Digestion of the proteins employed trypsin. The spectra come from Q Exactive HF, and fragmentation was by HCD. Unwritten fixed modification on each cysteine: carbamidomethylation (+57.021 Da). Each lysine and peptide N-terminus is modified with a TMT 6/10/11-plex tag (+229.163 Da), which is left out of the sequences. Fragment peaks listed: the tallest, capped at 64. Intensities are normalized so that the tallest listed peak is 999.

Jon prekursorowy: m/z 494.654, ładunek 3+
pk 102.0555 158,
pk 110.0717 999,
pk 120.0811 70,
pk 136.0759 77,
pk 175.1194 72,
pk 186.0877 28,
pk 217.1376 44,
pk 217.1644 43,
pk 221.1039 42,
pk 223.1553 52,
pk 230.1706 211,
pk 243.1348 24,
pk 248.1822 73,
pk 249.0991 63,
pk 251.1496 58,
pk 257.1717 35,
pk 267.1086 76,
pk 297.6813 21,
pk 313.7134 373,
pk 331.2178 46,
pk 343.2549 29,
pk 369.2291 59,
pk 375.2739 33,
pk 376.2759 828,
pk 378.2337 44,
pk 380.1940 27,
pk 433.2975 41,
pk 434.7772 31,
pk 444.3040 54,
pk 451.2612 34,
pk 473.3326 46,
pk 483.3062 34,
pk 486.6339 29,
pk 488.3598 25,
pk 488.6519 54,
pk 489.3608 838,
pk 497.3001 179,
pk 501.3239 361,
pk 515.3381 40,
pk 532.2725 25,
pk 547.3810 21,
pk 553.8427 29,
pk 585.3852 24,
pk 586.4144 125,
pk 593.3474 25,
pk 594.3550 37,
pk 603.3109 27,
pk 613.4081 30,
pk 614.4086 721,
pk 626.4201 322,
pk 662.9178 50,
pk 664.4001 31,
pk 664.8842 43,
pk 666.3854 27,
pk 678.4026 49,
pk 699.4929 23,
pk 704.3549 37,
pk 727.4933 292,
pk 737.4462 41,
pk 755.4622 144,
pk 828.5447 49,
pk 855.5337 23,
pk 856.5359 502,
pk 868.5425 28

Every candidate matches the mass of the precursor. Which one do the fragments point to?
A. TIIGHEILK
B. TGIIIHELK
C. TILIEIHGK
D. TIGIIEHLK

D fits best. Matched b and y fragment ions: 9 for A, 12 for B, 5 for C and 16 for D.

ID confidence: 99%
Ion assignments:
ion	m/z
immonium H	110.0717
y2	489.3608
y1	376.2759
b4	614.4086
b6	856.5359
y3²⁺	313.7134
b3	501.3239
y3	626.4201
b5	727.4933
cleaved tag	230.1706
b7²⁺	497.3001
immonium E	102.0555
y4	755.4622
a4	586.4144
int(EH)	267.1086
int(EH-H2O)	249.0991
y4-H2O²⁺	369.2291
int(HL)	251.1496
b2	444.3040
precursor-H2O³⁺	488.6519
int(HL-CO)	223.1553
a6	828.5447
a3	473.3326
b1	331.2178
y4²⁺	378.2337
y4-H2O	737.4462
y5²⁺	434.7772
b8²⁺	553.8427
y5	868.5425
int(IEH)	380.1940
int(IE)	243.1348
a5	699.4929
Further peaks fit a co-eluting peptide: ATLYVTAIEDR, 3+, precursor 494.28. Ions: y1 175.1194, b3 515.3381, y4 532.2725, y5 603.3109, b4 678.4026, y6 704.3549